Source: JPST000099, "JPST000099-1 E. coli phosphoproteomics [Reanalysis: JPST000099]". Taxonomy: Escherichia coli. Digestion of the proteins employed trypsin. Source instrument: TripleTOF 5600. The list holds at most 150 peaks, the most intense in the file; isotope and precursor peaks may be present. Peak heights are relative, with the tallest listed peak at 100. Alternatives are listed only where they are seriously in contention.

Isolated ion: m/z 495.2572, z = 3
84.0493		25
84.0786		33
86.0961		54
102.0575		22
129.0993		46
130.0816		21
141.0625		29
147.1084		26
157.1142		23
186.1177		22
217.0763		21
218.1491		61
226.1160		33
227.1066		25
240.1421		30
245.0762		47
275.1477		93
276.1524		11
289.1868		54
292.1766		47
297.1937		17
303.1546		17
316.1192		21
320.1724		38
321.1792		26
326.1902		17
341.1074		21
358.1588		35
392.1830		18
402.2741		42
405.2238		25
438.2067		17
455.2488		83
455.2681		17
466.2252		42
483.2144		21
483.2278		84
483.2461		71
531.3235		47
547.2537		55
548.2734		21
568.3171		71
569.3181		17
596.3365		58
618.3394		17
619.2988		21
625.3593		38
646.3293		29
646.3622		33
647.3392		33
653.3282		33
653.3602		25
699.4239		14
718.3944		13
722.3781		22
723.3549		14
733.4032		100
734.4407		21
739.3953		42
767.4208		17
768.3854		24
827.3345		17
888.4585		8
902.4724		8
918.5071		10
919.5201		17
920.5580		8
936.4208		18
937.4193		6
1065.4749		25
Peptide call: RYYLGNADEIAAK [near certain]
Modified residues: none; Calculated monoisotopic mass: 1482.7467 Da; Protein match: 2,3-bisphosphoglycerate-dependent phosphoglycerate mutase (gpmA, P62709); Protein positions: 227-239; Neutral mass: 1482.750 Da; Order not fixed by the main ion series: R1-Y2, N6-A7, A12-K13
Identified fragments: y2 (218.1491), y3 (289.1868), y4 (402.2741), y5 (531.3235), y6 (646.3293), y9 (888.4585), b2 (320.1724), b3 (483.2278), b5 (653.3282), b8-NH3 (936.4208), b9-NH3 (1065.4749), a2 (292.1766), a3 (455.2488), int(DEI) (358.1588), imm(L/I) (86.0961), b8-NH3 13C (937.4193)